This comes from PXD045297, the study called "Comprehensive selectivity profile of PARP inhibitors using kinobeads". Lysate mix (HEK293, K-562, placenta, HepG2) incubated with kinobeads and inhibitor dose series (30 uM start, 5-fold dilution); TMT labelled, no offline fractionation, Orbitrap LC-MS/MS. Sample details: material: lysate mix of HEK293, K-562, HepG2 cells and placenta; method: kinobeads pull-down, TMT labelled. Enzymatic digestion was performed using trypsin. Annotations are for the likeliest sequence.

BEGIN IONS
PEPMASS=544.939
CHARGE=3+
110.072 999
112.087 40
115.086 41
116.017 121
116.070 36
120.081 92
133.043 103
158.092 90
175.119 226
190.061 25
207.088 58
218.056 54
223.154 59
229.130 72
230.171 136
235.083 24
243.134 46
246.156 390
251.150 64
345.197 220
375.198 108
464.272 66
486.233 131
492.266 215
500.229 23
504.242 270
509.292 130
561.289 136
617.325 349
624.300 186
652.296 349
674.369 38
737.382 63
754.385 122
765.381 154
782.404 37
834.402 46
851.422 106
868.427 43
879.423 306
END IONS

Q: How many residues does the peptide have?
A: 11 residues.

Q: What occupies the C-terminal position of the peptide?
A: Residue: arginine (R).

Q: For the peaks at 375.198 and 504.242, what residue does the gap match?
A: The separation is 129.044, consistent with glutamate (E) at residue mass 129.043.

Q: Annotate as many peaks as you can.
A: 110.072 H immonium, 112.087 R-NH3 immonium, 120.081 F immonium, 133.043 C(cam) immonium, 158.092 y1-NH3, 175.119 y1, 223.154 internal HL-CO, 229.130 y2-NH3, 230.171 intact tag, 243.134 internal LE, 246.156 y2, 251.150 internal HL, 345.197 b1, 375.198 y3, 464.272 a2, 486.233 y4-H2O, 492.266 b2, 500.229 b6-NH3²⁺, 504.242 y4, 617.325 y5, 624.300 a3, 652.296 b3, 737.382 a4, 754.385 y6, 765.381 b4, 868.427 y7, 879.423 b5

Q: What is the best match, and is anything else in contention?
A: {"(+229.16)-DFC(+57.02)LNHLEEAR": "high"}

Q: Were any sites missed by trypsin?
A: Missed sites: 0.

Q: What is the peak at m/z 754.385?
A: At m/z 754.385 the ion is y6, which denotes the last 6 residues (HLEEAR), charge 1+.

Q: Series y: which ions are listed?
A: y1, y2, y3, y4, y5, y6 and y7.